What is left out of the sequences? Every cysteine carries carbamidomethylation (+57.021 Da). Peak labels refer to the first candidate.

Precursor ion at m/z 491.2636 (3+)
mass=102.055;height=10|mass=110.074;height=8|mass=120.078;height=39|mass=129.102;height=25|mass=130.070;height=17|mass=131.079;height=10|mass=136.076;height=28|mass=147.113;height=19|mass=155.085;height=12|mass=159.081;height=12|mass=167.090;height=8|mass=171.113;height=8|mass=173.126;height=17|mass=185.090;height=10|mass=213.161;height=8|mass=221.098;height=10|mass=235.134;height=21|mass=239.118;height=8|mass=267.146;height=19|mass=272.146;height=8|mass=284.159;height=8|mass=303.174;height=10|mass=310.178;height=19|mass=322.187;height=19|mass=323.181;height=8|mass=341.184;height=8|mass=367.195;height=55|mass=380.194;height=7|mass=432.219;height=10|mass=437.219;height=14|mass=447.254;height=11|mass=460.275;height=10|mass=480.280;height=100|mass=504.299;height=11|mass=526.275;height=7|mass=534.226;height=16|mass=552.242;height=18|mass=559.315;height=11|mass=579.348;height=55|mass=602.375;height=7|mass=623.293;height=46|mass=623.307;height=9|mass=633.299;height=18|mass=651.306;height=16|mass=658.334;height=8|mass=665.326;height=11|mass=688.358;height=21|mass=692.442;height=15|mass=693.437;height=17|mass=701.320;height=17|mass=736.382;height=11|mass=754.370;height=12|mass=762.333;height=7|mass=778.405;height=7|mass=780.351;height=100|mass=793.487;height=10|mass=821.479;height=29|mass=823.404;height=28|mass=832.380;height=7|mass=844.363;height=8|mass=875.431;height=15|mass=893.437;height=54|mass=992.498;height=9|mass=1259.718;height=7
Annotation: 780.351 [b(7)+], 480.280 [y(4)+], 579.348 [y(5)+], 367.195 [y(3)+], 893.437 [b(8)+], 821.479 [y(7)+], 136.076 [imm(Y)], 129.102 [y(1)-H2O+], 147.113 [y(1)+], 310.178 [y(2)+], 552.242 [b(5)+], 633.299 [b(6)-H2O+], 651.306 [b(6)+], 534.226 [b(5)-H2O+], 692.442 [y(6)+], 875.431 [b(8)-H2O+], 665.326 [PTHTVE internal], 102.055 [imm(E)], 185.090 [a(2)+], 992.498 [b(9)+], 171.113 [IG internal], 213.161 [IV internal], 110.074 [imm(H)], 762.333 [b(7)-H2O+], 1259.718 [y(11)+]
Call: DPTHTVEIVIGYK
Reliability: 99%
Modified residues: none | Elemental formula: C67H106N16O21 | Calculated monoisotopic mass: 1470.7718 Da | Precursor error: -1.9 ppm | Matched intensity: 56% | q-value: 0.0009 | Observed mass: 1470.769 Da

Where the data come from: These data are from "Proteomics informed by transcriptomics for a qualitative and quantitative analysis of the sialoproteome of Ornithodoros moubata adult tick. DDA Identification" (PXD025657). Sample origin: Ornithodoros moubata. Experimental condition: material: saliva; time: adult. Digested with trypsin. Measured on TripleTOF 6600.